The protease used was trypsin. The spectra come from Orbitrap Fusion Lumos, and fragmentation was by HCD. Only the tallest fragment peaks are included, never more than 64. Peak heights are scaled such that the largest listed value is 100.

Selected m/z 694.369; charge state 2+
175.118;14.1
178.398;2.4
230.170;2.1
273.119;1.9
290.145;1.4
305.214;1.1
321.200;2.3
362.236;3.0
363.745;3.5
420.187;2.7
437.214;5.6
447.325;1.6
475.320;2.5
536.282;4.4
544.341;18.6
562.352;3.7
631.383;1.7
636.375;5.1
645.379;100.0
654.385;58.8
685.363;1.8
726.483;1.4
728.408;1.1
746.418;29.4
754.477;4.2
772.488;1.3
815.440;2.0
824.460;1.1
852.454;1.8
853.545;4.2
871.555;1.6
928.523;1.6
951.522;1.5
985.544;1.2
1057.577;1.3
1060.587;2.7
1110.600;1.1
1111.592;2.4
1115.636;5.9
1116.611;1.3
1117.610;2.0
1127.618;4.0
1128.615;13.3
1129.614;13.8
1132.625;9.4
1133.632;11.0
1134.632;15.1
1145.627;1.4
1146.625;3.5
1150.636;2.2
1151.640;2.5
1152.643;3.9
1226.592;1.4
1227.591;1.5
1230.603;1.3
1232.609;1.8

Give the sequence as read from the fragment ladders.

Charge 2+ and m/z 694.369 put the neutral mass of the precursor at 1386.723 Da.

y ladder, starting at 19.018 for water plus a proton, read from the C-terminus:
y1 175.118: +156.100 = R
y2 290.145: +115.027 = D
y3 437.214: +147.069 = F
y4 536.282: +99.068 = V
y6 746.418: +210.136 = a gap (could be L/I + P, in either order)
End of the y ladder to MH+: 641.31 = a stretch that the mass alone does not identify

From the N-terminus, the b series, with one proton (1.007) as its origin:
b1 362.236: +361.229 = G with the terminal +304.21
b2 475.320: +113.084 = L/I
b 852.454: +377.134 = a stretch that the mass alone does not identify
b 951.522: +99.068 = V
Delta (MH+ - H2O - last b): 418.20 = a stretch that the mass alone does not identify

b 475.320 plus y 746.418 differs from the neutral mass plus two protons by 167.00 = S(+79.97)

Reading, N- to C-terminus: (+304.21)-GLS(+79.97)<210.136>VFDR (unresolved stretches are given as masses). L = Leu or Ile.

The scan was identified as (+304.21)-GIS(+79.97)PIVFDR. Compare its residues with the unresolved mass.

210.136 = PI (calculated 210.137)
Its calculated mass is 1386.723 Da, and the precursor gives 1386.723.

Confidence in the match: 99%
Peak annotations:
y1	175.118
y2	290.145
y3	437.214
y4	536.282
y6	746.418
b1	362.236
b2	475.320
b5	852.454
b6	951.522
y2-NH3	273.119
y3-NH3	420.187
y6-H2O	728.408
y7-H3PO4	815.440
y8-H3PO4	928.523
b3-H3PO4	544.341
b5-H3PO4	754.477
b6-H3PO4	853.545
b8-H3PO4	1115.636
a2	447.325
a5	824.460
precursor-H3PO4++	645.379
precursor-H2O++	685.363
intact tag	305.214